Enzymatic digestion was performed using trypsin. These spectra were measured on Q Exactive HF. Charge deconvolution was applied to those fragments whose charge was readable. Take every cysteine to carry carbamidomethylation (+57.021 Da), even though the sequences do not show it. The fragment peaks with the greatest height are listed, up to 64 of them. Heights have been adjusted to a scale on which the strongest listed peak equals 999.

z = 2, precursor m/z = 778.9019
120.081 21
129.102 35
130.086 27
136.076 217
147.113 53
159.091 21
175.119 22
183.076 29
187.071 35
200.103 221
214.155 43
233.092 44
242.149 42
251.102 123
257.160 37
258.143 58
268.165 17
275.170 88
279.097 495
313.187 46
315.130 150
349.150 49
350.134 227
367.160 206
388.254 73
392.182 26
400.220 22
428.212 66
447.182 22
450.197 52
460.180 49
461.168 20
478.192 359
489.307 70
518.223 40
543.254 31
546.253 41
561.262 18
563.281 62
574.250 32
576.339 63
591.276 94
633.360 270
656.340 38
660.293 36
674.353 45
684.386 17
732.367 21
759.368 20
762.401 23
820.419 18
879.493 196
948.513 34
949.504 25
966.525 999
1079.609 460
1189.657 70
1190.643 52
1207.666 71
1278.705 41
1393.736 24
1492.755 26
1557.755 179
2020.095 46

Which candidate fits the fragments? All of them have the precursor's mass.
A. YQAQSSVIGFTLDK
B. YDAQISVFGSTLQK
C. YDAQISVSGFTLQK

Best fit: B
Matched fragment ions of the b and y series: 2 for A, 16 for B and 14 for C.

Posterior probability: 0.99
Interpreted peaks: 966.525 [y9] | 279.097 [b2] | 1079.609 [y10] | 478.192 [b4] | 633.360 [y6] | 350.134 [b3] | 200.103 [int AQ] | 136.076 [immonium Y] | 879.493 [y8] | 315.130 [int DAQ] | 251.102 [a2] | 591.276 [b5] | 275.170 [y2] | 388.254 [y3] | 1207.666 [y11] | 1189.657 [y11-H2O] | 489.307 [y4] | 428.212 [int DAQI] | 576.339 [y5] | 563.281 [a5] | 258.143 [y2-NH3] | 147.113 [y1] | 450.197 [a4] | 1190.643 [y11-NH3] | 460.180 [b4-H2O] | 313.187 [int AQI] | 214.155 [int QI-CO] | 242.149 [int QI] | 1278.705 [y12] | 257.160 [y2-H2O] | 660.293 [b6-H2O] | 129.102 [y1-H2O] | 187.071 [int DA] | 948.513 [y9-H2O] | 574.250 [b5-NH3] | 130.086 [y1-NH3] | 949.504 [y9-NH3] | 1393.736 [y13] | 400.220 [int AQIS] | 120.081 [immonium F] | 461.168 [b4-NH3] | 759.368 [b7-H2O]